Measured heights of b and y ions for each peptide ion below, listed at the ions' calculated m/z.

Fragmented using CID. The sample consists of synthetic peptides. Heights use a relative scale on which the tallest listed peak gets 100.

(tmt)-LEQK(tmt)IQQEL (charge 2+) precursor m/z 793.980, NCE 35
343.254 6 b1+
472.297 12 b2+
479.310 9 b4++
535.852 15 b5++
599.882 24 b6++
600.355 23 b3+
663.911 53 b7++
728.432 100 b8++
957.613 8 b4+
987.604 5 y6+
1070.697 10 b5+
1115.662 10 y7+
1198.756 6 b6+
1244.705 9 y8+

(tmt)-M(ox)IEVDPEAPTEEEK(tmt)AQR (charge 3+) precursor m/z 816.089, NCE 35
366.240 6 y4++
374.215 2 y3+
377.206 7 b1+
430.761 6 y5++
490.290 5 b2+
495.283 7 y6++
559.804 2 y7++
619.332 10 b3+
658.854 23 y9++
694.373 76 y10++
718.401 7 b4+
731.473 10 y4+
758.894 7 y11++
807.420 100 y12++
833.428 95 b5+
860.515 6 y5+
864.934 3 y13++
914.468 8 y14++
930.480 2 b6+
978.989 5 y15++
989.558 5 y6+
1035.531 9 y16++
1037.027 3 b14++
1059.523 14 b7+
1072.545 2 b15++
1118.600 2 y7+
1130.560 6 b8+
1136.575 12 b16++
1219.648 1 y8+
1316.701 9 y9+
1387.738 2 y10+
1457.703 6 b11+
1613.833 1 y12+

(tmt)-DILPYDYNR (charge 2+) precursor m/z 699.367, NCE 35
289.162 1 y2+
345.197 31 b1+
414.188 2 y6++
452.225 100 y3+
458.281 35 b2+
527.272 2 y8++
567.252 3 y4+
571.365 68 b3+
668.418 10 b4+
730.315 2 y5+
827.368 43 y6+
831.481 9 b5+
940.452 18 y7+
946.508 99 b6+
1053.536 16 y8+
1109.572 5 b7+
1223.615 7 b8+

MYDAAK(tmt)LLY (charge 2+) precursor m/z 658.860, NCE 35
295.165 3 y2+
408.249 2 y3+
410.138 2 b3+
455.239 2 b6++
511.808 24 y7++
552.212 1 b5+
568.323 100 b8++
593.339 1 y8++
765.507 3 y4+
836.544 2 y5+
907.581 2 y6+
909.470 5 b6+
1022.608 9 y7+